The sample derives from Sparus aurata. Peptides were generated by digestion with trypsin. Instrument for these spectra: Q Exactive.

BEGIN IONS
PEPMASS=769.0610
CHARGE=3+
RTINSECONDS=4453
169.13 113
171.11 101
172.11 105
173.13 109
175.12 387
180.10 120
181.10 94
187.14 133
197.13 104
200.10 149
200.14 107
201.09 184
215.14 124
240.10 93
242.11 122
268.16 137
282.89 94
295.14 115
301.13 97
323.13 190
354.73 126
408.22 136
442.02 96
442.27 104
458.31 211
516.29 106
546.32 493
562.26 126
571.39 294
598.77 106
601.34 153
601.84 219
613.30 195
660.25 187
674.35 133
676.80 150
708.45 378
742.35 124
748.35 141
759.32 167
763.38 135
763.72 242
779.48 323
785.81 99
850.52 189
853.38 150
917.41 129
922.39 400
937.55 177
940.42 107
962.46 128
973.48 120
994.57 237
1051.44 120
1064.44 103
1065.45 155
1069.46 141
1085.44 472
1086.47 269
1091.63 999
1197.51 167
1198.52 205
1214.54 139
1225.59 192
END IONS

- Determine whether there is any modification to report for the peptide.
  No, none.

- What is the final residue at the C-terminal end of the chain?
  Arginine (R)

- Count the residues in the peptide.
  It has 21 residues.

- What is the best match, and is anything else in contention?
    QAIEHYQSEQPGSAAHLALVR (prob. 99%)

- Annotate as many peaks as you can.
  172.11 -> a2, 175.12 -> y1, 200.10 -> b2, 242.11 -> internal-PGS, 301.13 -> internal-HY, 354.73 -> y6 2+, 458.31 -> y4, 546.32 -> y11 2+, 562.26 -> b5-NH3, 571.39 -> y5, 598.77 -> b10-H2O 2+, 601.34 -> y12-H2O 2+, 601.84 -> y12-NH3 2+, 708.45 -> y6, 742.35 -> b6, 763.38 -> precursor-NH3 3+, 763.72 -> precursor-NH3 3+ isotope, 779.48 -> y7, 850.52 -> y8, 853.38 -> b7-NH3, 937.55 -> y9, 940.42 -> b8-NH3, 994.57 -> y10, 1069.46 -> b9-NH3, 1091.63 -> y11, 1197.51 -> b10-NH3, 1198.52 -> b10-NH3 isotope, 1214.54 -> b10